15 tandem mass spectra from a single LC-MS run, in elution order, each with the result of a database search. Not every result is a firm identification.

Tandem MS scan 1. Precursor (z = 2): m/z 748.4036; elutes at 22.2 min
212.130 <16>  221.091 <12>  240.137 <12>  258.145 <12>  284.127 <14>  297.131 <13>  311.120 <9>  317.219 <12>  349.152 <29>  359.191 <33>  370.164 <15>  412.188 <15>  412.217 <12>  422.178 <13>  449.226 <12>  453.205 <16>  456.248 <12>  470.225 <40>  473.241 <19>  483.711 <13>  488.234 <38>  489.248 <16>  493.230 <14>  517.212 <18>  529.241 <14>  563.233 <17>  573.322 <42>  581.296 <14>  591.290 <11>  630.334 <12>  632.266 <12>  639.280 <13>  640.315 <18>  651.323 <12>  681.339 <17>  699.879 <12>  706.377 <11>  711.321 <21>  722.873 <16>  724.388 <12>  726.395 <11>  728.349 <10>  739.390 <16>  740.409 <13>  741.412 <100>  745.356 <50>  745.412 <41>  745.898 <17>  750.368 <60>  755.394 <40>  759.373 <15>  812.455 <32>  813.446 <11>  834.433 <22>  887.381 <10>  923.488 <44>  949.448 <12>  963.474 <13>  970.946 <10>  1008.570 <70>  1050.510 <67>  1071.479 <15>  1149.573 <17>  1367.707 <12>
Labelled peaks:
ion	m/z
y5	573.322
y7	741.412
y8	812.455
y10	1008.570
y13	1367.707
b2	258.145
b4	488.234
b7	755.394
b9	923.488
y7-NH3	724.388
b2-H2O	240.137
b3-NH3	370.164
b4-H2O	470.225
b8-H2O	834.433
a3	359.191
parent-H2O^2+	739.390
Sequence: KEETPVAPAPVETK
Estimated confidence: fairly high, 90%
Not ruled out: none
Calculated monoisotopic mass: 1494.7930 Da
Mass error: -0.2 ppm
Observed mass: 1494.793 Da
Residues the ladder does not order: E3-T4, P5-V6, P8-A9, P10-K14

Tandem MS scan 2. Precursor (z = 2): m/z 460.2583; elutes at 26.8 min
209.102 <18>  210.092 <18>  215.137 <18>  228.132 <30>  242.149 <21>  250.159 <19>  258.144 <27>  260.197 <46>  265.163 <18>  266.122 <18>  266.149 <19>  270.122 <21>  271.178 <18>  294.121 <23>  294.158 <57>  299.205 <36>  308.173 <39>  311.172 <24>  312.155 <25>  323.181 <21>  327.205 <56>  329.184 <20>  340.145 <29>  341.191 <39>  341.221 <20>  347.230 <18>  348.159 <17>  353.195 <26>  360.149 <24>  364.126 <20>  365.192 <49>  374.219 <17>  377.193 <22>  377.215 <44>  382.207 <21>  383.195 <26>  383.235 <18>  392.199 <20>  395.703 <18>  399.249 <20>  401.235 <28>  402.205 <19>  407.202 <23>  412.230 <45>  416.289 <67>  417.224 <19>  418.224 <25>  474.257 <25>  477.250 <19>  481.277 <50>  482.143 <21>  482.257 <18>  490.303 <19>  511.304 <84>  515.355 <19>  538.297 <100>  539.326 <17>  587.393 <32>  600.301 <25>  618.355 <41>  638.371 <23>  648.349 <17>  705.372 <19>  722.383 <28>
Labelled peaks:
ion	m/z
y3	341.191
y4	412.230
y5	511.304
y6	648.349
y7	705.372
y7^2+	353.195
b2	215.137
y3-H2O	323.181
Sequence: TIGHVAHGK
Estimated confidence: low, 60%
Not ruled out: none of these [low, 40%]
Observed mass: 918.502 Da

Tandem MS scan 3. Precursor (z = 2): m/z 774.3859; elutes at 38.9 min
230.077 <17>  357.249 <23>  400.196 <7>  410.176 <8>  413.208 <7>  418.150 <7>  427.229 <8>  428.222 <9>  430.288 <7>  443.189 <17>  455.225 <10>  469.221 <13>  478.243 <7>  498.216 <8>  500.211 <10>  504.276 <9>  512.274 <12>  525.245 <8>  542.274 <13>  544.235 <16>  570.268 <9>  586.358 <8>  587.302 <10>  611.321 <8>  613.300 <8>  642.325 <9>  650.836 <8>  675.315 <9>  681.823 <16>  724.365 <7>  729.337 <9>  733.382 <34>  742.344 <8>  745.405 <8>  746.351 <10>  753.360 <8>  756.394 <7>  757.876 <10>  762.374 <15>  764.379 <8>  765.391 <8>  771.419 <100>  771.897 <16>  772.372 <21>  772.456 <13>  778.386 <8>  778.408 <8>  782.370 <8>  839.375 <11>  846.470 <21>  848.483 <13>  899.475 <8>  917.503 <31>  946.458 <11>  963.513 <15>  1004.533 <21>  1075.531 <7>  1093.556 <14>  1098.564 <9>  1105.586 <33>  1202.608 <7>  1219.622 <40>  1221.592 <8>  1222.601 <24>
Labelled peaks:
ion	m/z
y4	504.276
y6	733.382
y7	846.470
y8	917.503
y9	1004.533
y10	1105.586
y11	1219.622
b2	230.077
b4	443.189
b5	544.235
y11-NH3	1202.608
Sequence: N(+0.98)NVNTSALTQSEIR
Estimated confidence: low, 50%
Not ruled out: NN(+0.98)VNTSALTQSEIR [low, 45%]
The peaks do not settle the modification site.
Observed mass: 1546.757 Da

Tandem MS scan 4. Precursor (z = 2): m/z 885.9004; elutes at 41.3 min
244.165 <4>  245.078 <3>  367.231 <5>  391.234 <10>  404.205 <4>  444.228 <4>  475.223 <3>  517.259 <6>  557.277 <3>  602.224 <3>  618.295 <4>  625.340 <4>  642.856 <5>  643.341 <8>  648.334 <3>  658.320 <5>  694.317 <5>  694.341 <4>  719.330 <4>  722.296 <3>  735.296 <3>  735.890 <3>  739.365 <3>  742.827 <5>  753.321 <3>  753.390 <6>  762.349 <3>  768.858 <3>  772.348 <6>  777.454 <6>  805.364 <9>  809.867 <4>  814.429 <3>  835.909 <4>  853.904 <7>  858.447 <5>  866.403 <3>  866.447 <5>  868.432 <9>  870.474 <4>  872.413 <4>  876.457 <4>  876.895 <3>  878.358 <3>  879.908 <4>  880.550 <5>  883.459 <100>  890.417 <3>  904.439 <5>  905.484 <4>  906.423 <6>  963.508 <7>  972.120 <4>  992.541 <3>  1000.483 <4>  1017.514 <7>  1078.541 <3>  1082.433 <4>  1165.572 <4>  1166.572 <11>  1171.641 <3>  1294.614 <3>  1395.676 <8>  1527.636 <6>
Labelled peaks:
ion	m/z
y2	244.165
y3	391.234
y7	777.454
y9	963.508
y10	1078.541
y11	1165.572
y12	1294.614
y13	1395.676
b14	1527.636
parent-CH4SO^2+	853.904
parent-H2O^2+	876.895
Sequence: PMM(+15.99)TESDGETATLFPK
Estimated confidence: low, 60%
Not ruled out: PM(+15.99)MTESDGETATLFPK [very low, 25%]
The peaks do not settle the modification site.
Observed mass: 1769.786 Da

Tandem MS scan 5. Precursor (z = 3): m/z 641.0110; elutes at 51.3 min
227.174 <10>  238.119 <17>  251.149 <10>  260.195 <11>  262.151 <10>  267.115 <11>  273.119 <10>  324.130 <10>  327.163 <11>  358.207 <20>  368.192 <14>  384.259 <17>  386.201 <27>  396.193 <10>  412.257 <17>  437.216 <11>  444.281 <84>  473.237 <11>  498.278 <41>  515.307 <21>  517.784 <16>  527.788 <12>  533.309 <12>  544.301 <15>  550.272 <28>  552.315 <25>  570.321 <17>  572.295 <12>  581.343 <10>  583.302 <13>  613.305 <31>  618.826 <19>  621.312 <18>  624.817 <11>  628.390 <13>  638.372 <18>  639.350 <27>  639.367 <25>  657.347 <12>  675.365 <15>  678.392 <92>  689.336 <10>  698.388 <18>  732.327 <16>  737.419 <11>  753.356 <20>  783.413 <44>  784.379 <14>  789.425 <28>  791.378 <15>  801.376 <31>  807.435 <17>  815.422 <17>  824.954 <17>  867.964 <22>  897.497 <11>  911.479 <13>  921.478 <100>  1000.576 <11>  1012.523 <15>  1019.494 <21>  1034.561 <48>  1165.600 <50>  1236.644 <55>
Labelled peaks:
ion	m/z
y2	260.195
y4	444.281
y5	581.343
y6	678.392
y7	807.435
y8	921.478
y9	1034.561
y9^2+	517.784
y10	1165.600
y10^2+	583.302
y11	1236.644
y11^2+	618.826
y12^2+	675.365
y17^2+	867.964
y18^2+	911.479
y7-H2O	789.425
b4-H2O	327.163
int(LL)	227.174
int(SAGG)	273.119
Sequence: VSSAGGLLAMLNEPHPSLK
Estimated confidence: high, 99%
Not ruled out: none
Calculated monoisotopic mass: 1920.0139 Da
Mass error: -1.4 ppm
Observed mass: 1920.011 Da
Residues the ladder does not order: S3-L7, P16-S17, L18-K19

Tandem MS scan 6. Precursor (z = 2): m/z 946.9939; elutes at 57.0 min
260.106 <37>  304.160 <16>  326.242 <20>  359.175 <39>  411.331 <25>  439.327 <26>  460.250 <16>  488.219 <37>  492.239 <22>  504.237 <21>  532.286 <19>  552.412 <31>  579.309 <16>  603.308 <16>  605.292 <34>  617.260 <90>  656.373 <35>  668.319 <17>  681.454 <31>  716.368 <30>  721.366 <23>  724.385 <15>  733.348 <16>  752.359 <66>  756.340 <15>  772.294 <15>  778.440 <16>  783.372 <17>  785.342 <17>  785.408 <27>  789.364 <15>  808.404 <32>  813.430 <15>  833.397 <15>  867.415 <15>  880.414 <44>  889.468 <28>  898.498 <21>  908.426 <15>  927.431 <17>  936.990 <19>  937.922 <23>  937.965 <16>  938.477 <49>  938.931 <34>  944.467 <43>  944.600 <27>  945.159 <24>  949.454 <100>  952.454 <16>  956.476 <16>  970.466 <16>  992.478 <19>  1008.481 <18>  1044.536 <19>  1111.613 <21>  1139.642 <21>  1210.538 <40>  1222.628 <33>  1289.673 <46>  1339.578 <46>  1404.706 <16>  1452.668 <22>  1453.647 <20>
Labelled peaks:
ion	m/z
y2	304.160
y4	504.237
y5	605.292
y6	752.359
y8	880.414
y9	1008.481
y11	1210.538
y12	1339.578
y13	1452.668
y14^2+	783.372
y16^2+	889.468
b3	326.242
b4	439.327
b5	552.412
b6	681.454
b11	1139.642
a4	411.331
parent-H2O^2+	936.990
Sequence: LLVIIESDQGAFTAEER picked at isotope +2
Estimated confidence: high, 99%
Not ruled out: none
Calculated monoisotopic mass: 1889.9735 Da
Observed mass: 1891.973 Da (M+2 peak)
Residues the ladder does not order: L2-V3, S7-D8, G10-A11, A14-E15, E16-R17

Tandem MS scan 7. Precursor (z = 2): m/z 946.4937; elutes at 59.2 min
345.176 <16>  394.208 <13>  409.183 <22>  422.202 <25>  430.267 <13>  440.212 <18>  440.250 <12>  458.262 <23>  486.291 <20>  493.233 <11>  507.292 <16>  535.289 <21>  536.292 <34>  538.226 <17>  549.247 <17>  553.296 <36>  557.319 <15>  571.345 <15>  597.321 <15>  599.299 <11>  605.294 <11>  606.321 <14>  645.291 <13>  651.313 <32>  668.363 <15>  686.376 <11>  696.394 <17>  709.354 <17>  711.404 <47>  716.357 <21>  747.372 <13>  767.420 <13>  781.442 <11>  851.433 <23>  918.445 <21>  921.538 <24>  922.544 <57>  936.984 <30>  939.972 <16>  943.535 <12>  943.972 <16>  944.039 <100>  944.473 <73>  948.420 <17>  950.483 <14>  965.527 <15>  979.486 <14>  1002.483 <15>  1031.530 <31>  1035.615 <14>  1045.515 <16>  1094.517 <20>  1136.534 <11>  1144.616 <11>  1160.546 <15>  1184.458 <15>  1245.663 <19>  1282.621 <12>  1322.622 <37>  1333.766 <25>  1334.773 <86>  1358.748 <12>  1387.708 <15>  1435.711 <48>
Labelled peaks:
ion	m/z
y4	549.247
y7	918.445
y8	1031.530
y9	1144.616
y10	1245.663
y11	1358.748
b7	747.372
parent-H2O^2+	936.984
Sequence: TNVAM(+15.99)LTILQQLEMNR picked at isotope +1
Estimated confidence: medium, 75%
Not ruled out: none of these [very low, 25%]
Observed mass: 1890.973 Da (M+1 peak)

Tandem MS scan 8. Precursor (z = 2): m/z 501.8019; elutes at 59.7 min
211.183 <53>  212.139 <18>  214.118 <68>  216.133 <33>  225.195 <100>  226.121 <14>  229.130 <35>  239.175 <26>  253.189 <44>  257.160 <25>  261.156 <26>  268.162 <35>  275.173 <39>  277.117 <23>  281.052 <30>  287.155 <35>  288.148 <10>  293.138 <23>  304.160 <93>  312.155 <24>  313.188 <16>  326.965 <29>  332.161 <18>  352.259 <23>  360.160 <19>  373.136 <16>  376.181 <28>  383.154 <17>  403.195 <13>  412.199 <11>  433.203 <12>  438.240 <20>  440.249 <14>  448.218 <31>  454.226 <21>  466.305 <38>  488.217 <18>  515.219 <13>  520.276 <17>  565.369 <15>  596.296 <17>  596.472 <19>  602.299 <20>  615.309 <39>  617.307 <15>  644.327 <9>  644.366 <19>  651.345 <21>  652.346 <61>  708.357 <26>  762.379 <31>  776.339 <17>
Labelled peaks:
ion	m/z
y2	275.173
y3	438.240
y5	651.345
b2	253.189
b3	352.259
b4	466.305
b5	565.369
y2-H2O	257.160
y4-NH3	520.276
a2	225.195
int(VNV)	313.188
Sequence: (+26.02)-LLVNVYQK
Estimated confidence: fairly high, 90%
Not ruled out: none
Calculated monoisotopic mass: 1001.5910 Da
Mass error: -1.7 ppm
Observed mass: 1001.589 Da
Residues the ladder does not order: L1-L2, Q7-K8

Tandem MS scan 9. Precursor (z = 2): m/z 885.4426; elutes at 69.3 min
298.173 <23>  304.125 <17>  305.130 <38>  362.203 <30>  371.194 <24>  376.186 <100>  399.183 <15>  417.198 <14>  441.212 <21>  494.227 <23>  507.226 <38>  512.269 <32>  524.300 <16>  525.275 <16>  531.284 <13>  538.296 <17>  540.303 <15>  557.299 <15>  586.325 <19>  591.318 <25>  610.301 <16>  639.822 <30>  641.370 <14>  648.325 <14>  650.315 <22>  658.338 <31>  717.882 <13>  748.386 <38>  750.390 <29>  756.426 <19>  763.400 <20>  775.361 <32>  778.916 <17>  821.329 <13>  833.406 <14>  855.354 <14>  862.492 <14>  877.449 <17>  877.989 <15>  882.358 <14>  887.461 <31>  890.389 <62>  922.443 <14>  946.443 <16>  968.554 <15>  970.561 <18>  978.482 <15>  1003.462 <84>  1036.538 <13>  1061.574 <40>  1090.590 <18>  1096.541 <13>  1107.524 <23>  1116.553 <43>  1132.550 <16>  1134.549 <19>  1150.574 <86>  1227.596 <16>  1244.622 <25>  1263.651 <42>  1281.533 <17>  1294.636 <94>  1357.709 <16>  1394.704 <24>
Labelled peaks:
ion	m/z
y9	1036.538
y10	1150.574
y11	1263.651
y12	1394.704
b3	376.186
b4	507.226
y10-H2O	1132.550
Sequence: DFLMINN(+0.98)GIYQEIAK
Estimated confidence: low, 45%
Not ruled out: none of these [low, 55%]
Observed mass: 1768.871 Da

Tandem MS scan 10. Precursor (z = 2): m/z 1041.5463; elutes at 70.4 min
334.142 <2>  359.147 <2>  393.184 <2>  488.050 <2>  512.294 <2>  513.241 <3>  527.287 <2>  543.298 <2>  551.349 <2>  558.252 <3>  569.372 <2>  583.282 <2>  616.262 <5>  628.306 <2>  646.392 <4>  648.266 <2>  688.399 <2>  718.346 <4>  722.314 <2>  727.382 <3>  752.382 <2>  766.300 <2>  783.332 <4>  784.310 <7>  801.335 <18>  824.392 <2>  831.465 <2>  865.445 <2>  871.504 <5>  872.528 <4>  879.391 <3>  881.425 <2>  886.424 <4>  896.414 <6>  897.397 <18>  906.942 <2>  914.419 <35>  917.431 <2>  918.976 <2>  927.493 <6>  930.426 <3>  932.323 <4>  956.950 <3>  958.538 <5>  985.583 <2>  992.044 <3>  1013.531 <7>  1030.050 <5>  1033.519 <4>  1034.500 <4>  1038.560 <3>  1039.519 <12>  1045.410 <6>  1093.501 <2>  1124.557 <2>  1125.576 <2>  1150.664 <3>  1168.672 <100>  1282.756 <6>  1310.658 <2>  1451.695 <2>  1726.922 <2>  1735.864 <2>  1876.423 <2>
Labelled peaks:
ion	m/z
y5	646.392
y7	871.504
y8	958.538
y10	1168.672
y17^2+	927.493
b6	616.262
b8	801.335
b9	914.419
b11	1124.557
b16	1735.864
y10-H2O	1150.664
y17-NH3^2+	918.976
b8-H2O	783.332
b8-NH3	784.310
b9-H2O	896.414
b9-NH3	897.397
a9	886.424
Sequence: DIQGSDNAIPLSPQWLLSK
Estimated confidence: fairly high, 90%
Not ruled out: none
Calculated monoisotopic mass: 2081.0793 Da
Mass error: -0.6 ppm
Observed mass: 2081.078 Da
Residues the ladder does not order: D1-I2, Q3-D6, N7-A8, P10-L11, P13-Q14, W15-L16, L17-K19

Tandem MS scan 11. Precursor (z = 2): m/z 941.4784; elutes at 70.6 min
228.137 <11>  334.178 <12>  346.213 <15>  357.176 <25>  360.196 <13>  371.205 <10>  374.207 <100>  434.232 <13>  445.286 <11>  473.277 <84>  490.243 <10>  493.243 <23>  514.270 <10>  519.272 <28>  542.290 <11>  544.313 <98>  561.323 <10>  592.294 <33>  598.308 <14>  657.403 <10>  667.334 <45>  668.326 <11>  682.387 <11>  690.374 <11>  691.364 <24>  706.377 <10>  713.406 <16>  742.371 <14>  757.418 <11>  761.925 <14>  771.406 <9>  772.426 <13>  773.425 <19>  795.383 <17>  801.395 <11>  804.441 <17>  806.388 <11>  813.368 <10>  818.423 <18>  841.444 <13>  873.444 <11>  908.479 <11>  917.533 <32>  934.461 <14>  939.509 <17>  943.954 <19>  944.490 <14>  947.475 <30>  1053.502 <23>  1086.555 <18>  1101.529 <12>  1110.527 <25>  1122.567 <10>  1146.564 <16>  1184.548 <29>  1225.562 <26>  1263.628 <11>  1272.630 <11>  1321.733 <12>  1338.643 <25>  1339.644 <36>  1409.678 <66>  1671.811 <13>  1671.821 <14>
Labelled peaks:
ion	m/z
y5	561.323
y6	690.374
y7	818.423
y8	947.475
y9	1110.527
y10	1225.562
y11	1338.643
y12	1409.678
y14	1671.811
b3	374.207
b4	473.277
b5	544.313
b6	657.403
b7	772.426
y7-NH3	801.395
a3	346.213
int(AYV)	334.178
y11 M+1	1339.644
Sequence: (+26.02)-LAYVALDYEQELETAK
Estimated confidence: fairly high, 90%
Not ruled out: none
Calculated monoisotopic mass: 1880.9408 Da
Mass error: +0.8 ppm
Observed mass: 1880.942 Da
Residues the ladder does not order: L1-A2, L12-K16

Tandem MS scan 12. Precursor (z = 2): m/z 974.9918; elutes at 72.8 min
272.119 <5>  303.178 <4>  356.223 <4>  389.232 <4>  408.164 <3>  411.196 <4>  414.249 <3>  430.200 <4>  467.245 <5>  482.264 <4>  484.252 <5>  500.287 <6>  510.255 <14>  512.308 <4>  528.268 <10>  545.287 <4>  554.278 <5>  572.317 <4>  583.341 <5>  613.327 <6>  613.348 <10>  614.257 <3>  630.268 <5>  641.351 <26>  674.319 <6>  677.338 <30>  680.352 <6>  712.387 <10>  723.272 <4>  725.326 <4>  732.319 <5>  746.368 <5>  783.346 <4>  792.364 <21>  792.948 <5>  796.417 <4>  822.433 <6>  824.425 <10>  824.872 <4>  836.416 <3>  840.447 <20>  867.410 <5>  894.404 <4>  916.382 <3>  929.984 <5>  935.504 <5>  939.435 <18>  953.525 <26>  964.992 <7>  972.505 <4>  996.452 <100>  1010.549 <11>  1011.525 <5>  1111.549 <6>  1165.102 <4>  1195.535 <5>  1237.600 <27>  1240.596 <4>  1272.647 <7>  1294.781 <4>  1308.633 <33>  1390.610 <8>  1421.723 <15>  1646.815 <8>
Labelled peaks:
ion	m/z
y3	303.178
y6	677.338
y7	792.364
y8	939.435
y9	996.452
y11	1237.600
y12	1308.633
y13	1421.723
b5	528.268
b6	641.351
b7	712.387
b8	840.447
b9	953.525
b10	1010.549
b12	1272.647
b15	1646.815
b5-H2O	510.255
b8-H2O	822.433
Sequence: EAVDLLAQLGFDPNYGAR
Estimated confidence: high, 99%
Not ruled out: none
Calculated monoisotopic mass: 1947.9690 Da
Mass error: +0.0 ppm
Observed mass: 1947.969 Da
Residues the ladder does not order: E1-L5, P13-Y15, G16-R18

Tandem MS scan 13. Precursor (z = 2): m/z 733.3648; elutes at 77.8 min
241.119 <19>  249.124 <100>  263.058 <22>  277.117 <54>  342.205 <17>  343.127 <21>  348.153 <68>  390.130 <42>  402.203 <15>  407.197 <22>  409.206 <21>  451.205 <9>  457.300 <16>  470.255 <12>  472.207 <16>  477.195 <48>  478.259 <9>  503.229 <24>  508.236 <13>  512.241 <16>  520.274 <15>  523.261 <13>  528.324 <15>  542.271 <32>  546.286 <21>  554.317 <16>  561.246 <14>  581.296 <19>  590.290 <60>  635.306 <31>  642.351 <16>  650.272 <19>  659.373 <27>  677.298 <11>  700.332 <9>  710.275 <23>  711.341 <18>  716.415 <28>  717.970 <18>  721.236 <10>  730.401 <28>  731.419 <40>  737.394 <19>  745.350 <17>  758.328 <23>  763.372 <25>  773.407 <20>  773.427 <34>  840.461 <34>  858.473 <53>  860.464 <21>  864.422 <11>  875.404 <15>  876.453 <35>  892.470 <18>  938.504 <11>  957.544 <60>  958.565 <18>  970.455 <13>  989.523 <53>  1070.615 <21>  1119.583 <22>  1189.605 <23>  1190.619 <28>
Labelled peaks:
ion	m/z
y3	407.197
y4	520.274
y5	635.306
y6	763.372
y7	876.453
y8	989.523
y10	1189.605
b2	277.117
b3	348.153
b4	477.195
b5	590.290
y6-H2O	745.350
a2	249.124
int(LLQD)	470.255
Sequence: (+26.02)-SYAELLQDLMEK
Estimated confidence: fairly high, 90%
Not ruled out: none
Calculated monoisotopic mass: 1464.7170 Da
Mass error: -1.4 ppm
Observed mass: 1464.715 Da
Residues the ladder does not order: S1-Y2, M10-K12

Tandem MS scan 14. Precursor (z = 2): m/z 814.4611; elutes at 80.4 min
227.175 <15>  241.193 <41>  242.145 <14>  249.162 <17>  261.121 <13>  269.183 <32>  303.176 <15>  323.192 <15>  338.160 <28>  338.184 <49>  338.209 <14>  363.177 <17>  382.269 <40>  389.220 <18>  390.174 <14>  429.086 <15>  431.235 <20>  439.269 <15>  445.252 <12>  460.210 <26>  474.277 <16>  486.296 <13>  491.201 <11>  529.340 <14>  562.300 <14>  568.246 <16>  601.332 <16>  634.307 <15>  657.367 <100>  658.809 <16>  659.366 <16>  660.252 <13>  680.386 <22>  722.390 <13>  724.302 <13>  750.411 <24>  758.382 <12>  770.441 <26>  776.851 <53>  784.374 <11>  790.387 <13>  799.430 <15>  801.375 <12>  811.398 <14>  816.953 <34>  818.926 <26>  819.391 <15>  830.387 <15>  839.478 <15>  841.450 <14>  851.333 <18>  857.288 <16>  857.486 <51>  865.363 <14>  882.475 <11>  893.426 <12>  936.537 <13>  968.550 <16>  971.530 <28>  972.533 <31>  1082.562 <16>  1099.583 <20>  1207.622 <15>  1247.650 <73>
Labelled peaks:
ion	m/z
y3	303.176
y7	657.367
y8	770.441
y9	857.486
y10	971.530
y11	1099.583
y13^2+	680.386
b2	269.183
b3	382.269
b4	529.340
y9-H2O	839.478
y11-NH3	1082.562
b7-NH3	841.450
a2	241.193
int(IFQ)	389.220
int(FQN)	390.174
y10 M+1	972.533
Sequence: (+42.01)-LLIFQNSLPSLGAGR
Estimated confidence: fairly high, 85%
Not ruled out: none of these [very low, 15%]
Calculated monoisotopic mass: 1626.9093 Da
Mass error: -1.0 ppm
Observed mass: 1626.908 Da
Residues the ladder does not order: L1-L2, P9-G12, A13-R15

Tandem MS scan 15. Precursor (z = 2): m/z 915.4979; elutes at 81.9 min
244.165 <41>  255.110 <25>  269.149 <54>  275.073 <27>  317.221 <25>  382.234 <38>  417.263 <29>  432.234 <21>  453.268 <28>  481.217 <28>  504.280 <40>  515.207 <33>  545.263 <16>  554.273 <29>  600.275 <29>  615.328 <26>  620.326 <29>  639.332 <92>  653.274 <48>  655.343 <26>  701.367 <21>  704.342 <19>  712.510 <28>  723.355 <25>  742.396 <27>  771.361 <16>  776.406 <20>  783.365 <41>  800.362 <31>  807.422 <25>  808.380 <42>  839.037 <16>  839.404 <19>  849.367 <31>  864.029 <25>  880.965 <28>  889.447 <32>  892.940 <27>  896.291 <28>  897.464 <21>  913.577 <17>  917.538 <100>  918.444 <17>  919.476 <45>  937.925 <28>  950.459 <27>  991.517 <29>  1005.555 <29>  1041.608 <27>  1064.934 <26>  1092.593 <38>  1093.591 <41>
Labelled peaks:
ion	m/z
y9	1005.555
y10	1092.593
b2	269.149
b3	382.234
b4	453.268
b6	639.332
b8-H2O	807.422
b10-H2O	991.517
y10 M+1	1093.591
Sequence: (+26.02)-IELADAVSSPTVLDVFK
Estimated confidence: low, 40%
Not ruled out: none of these [low, 60%]
Observed mass: 1828.981 Da

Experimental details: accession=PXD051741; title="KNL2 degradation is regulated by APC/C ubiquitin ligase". The material is from Arabidopsis thaliana. Sample details: extract: IgG bead affinity purification, in-gel tryptic digest. Proteins were subjected to digestion with trypsin. MS used: maXis.